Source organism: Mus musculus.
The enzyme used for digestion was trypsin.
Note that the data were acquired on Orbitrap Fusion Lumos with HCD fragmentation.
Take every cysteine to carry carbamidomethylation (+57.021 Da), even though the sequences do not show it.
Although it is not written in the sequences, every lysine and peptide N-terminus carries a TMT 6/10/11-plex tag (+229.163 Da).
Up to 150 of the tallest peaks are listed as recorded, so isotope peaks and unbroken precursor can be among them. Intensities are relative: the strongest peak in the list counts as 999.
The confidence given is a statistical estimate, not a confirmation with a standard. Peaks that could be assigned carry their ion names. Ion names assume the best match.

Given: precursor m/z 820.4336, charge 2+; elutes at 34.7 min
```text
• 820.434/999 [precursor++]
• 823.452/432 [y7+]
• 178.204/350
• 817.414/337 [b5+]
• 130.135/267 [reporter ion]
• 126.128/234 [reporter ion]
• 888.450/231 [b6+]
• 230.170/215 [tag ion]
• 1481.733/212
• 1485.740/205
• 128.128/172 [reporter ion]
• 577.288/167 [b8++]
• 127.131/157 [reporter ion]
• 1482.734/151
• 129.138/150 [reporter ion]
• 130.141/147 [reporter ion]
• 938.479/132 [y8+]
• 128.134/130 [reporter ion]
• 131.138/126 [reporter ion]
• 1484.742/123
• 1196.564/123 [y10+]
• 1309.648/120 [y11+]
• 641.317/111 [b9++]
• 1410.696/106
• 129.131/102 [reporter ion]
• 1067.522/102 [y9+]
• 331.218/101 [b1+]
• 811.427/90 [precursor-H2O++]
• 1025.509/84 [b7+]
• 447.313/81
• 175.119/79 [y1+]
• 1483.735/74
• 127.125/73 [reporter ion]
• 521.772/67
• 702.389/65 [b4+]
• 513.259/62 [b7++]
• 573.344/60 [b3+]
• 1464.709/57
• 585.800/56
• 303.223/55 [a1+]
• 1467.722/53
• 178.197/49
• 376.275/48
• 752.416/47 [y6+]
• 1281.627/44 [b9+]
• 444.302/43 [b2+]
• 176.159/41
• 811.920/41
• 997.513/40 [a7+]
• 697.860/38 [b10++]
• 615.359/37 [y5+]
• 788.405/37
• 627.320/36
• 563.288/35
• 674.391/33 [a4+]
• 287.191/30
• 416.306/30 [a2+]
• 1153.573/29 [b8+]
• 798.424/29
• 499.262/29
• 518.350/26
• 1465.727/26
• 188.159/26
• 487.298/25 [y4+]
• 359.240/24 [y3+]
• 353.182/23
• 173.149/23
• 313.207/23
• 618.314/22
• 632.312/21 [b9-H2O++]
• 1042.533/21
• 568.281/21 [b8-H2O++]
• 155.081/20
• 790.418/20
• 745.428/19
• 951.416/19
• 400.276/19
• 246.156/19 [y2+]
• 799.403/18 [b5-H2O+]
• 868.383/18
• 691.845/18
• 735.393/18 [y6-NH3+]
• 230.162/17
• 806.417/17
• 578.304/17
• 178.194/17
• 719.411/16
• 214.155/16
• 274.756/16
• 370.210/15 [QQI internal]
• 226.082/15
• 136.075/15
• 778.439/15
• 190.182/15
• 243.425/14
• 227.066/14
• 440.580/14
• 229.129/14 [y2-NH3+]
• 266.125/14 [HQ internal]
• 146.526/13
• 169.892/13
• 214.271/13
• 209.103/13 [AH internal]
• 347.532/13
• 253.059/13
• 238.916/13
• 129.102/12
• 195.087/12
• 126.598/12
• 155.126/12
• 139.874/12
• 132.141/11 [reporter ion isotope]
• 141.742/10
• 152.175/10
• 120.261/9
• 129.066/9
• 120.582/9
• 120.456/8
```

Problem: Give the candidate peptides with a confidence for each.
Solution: {"TLEEDAHQQIAR": "secure"}

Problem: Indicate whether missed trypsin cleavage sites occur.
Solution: Missed sites: 0.

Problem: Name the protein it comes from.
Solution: Phenazine biosynthesis-like domain-containing protein 1 (Pbld1, Q9DCG6), residues 29 to 40.